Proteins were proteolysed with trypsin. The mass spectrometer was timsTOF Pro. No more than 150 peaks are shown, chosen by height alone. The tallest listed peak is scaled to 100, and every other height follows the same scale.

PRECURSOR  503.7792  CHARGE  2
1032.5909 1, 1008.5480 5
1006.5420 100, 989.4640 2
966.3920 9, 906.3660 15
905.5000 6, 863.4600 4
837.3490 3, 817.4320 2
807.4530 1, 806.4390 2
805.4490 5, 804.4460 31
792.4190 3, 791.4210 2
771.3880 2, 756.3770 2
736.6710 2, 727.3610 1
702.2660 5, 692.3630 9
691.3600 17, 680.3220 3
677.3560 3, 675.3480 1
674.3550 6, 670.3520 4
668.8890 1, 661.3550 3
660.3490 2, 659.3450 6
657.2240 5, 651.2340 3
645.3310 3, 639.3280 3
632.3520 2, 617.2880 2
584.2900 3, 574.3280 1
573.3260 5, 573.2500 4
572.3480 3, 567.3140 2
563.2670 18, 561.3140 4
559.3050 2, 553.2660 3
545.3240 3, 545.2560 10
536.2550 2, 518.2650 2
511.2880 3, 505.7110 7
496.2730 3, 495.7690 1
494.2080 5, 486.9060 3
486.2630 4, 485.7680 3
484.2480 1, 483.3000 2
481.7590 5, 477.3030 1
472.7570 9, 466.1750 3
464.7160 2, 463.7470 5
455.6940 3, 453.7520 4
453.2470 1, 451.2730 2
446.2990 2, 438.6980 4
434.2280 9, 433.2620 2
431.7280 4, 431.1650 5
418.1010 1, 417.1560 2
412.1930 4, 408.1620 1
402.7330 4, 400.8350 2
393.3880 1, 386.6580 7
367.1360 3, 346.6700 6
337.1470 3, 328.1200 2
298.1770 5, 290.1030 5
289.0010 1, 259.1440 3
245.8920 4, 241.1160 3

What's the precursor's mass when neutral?
1005.544 Da, obtained as 2 × (m/z − 1.00728).

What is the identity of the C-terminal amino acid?
K, lysine.

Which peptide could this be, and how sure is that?
TTLKESEAK
How sure: almost certain

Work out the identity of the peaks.
298.18 b3-H2O; 402.73 y7 2+; 434.23 y4; 453.25 y8 2+; 545.26 y5-H2O; 563.27 y5; 573.33 b5; 574.33 b5 M+1; 691.36 y6; 692.36 y6 M+1; 771.39 b7-H2O; 804.45 y7; 805.45 y7 M+1; 905.50 y8; 1006.54 prec